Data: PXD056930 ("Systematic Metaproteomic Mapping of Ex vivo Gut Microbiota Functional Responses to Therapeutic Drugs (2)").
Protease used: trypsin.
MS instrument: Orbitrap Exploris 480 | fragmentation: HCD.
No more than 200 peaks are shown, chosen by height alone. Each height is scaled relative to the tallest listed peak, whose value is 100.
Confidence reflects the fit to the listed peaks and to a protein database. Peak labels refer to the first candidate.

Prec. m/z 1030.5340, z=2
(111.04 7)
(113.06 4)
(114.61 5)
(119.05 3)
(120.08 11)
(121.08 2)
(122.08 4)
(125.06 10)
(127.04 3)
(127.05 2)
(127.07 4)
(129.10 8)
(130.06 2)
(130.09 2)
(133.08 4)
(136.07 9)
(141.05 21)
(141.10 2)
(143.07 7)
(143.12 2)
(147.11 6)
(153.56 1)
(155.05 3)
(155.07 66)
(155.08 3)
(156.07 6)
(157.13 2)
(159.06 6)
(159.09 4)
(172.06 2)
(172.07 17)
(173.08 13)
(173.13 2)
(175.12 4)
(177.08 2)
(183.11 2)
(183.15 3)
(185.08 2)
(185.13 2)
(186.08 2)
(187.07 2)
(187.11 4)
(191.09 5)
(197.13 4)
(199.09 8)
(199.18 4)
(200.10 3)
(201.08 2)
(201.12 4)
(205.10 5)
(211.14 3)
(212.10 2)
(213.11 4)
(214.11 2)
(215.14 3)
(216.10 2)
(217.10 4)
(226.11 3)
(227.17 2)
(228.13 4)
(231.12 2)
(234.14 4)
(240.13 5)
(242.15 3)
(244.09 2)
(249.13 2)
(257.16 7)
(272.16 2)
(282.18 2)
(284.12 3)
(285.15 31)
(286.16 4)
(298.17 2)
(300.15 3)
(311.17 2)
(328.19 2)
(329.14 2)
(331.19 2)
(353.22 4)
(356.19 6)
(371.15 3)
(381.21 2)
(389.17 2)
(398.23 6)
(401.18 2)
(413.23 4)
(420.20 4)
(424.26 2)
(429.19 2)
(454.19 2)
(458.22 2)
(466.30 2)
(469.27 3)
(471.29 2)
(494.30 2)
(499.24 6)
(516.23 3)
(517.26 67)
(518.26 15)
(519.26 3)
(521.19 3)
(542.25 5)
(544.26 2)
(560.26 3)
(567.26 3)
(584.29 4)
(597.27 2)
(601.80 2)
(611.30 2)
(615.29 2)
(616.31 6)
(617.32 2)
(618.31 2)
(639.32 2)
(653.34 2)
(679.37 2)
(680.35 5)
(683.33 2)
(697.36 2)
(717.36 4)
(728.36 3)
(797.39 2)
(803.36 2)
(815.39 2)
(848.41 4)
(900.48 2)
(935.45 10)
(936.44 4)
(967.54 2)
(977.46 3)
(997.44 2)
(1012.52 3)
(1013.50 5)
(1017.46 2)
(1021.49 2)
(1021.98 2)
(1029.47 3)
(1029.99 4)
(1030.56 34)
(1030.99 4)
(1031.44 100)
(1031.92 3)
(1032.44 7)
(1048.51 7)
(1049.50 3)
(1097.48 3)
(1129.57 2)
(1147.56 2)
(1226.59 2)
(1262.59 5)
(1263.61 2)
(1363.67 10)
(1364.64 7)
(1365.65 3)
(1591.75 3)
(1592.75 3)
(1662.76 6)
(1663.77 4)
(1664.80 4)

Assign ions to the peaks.
  147.11 y1+
  234.14 y2+
  420.20 y4+
  517.26 y5+
  616.31 y6+
  717.36 y7+
  848.41 y8+
  935.45 y9+
  1048.51 y10+
  1363.67 y13+
  1591.75 y15+
  172.07 b2+
  285.15 b3+
  398.23 b4+
  469.27 b5+
  584.29 b6+
  1012.52 b10+
  129.10 y1-H2O+
  130.09 y1-NH3+
  499.24 y5-H2O+
  1129.57 y11-H2O+
  381.21 b4-NH3+
  567.26 b6-NH3+
  679.37 b7-H2O+
  680.35 b7-NH3+
  257.16 a3+
  284.12 int. PGE
  298.17 int. TVP
  300.15 int. IAD
  413.23 int. LIAD
  286.16 b3+ M+1
  518.26 y5+ M+1
  617.32 y6+ M+1
  1592.75 y15+ M+1

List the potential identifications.
GNLIADITDVLSMTVPGESK [99%]

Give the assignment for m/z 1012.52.
m/z 1012.52 represents b10+, namely the first 10 residues (GNLIADITDV), charge 1+.

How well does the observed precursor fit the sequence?
Compared with the calculated m/z (1030.5326), the error amounts to +1.3 ppm.

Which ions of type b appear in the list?
b2, b3, b4, b5, b6 and b10.

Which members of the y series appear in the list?
y1, y2, y4, y5, y6, y7, y8, y9, y10, y13 and y15.